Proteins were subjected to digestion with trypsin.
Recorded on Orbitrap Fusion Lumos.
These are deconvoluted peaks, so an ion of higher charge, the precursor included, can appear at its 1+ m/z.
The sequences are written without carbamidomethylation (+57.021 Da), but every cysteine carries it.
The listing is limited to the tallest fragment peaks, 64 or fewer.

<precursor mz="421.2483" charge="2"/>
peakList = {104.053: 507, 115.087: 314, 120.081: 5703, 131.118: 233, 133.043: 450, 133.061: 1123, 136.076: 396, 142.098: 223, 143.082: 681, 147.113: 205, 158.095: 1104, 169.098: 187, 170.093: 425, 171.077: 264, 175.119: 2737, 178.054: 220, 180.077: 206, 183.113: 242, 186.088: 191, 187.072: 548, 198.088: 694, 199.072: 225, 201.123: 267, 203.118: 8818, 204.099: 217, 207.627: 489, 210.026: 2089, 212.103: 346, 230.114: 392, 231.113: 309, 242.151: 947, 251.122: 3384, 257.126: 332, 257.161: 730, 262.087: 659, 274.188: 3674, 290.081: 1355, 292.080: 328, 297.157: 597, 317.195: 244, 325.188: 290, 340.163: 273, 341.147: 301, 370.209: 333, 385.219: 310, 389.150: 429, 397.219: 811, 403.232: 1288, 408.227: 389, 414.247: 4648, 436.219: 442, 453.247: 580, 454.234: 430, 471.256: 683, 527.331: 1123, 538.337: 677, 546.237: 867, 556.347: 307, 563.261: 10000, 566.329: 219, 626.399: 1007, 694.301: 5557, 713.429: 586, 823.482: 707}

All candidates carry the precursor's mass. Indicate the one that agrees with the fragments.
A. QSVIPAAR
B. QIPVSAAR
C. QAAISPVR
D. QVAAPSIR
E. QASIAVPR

QSVIPAAR, labeled A. How many b and y ions match? 7 for A, 4 for B, 4 for C, 3 for D and 3 for E.

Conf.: 99%
Ions assigned: {"y1": 175.119, "y3": 317.195, "y4": 414.247, "y4^2+": 207.627, "y5": 527.331, "y6": 626.399, "y7": 713.429, "y1-NH3": 158.095, "y4-NH3": 397.219, "b2-H2O": 198.088, "b2-NH3": 199.072, "b3-H2O": 297.157}